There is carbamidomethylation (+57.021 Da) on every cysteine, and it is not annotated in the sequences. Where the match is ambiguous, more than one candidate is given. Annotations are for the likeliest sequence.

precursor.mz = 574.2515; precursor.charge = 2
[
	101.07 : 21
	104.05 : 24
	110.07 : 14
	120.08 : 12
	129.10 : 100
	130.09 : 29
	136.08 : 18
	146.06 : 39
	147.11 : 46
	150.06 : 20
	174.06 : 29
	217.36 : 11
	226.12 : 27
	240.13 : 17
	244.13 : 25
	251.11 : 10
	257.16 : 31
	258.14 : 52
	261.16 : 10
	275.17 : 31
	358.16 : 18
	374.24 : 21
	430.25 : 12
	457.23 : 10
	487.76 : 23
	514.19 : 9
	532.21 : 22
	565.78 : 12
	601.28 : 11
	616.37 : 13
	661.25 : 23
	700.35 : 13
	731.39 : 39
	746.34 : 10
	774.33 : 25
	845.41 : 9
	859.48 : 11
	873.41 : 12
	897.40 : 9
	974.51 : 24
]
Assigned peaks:
y1 +M	150.06
y2 +T	251.11
b8	897.40
imm M	104.05
imm H	110.07
Sequences that fit:
#1 ESVHESIDTM [45%]
#2 KDEDDENGPK picked at isotope +1 [10%]
Neutral mass: 1146.488 Da

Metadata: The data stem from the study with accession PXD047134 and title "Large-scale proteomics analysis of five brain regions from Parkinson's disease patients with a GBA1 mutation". The biological source of the sample is Homo sapiens. Non-targeted proteomics of post-mortem brain tissue from Parkinson's disease patients with a GBA1 mutation, idiopathic Parkinson's disease patients and matched controls. The study asks how protein levels and pathways differ between these groups across five brain regions. Experimental condition: material: brain tissue; clinical group: idiopathic Parkinson's disease. Digestion of the proteins employed trypsin. Run on Q Exactive HF, fragmented with HCD.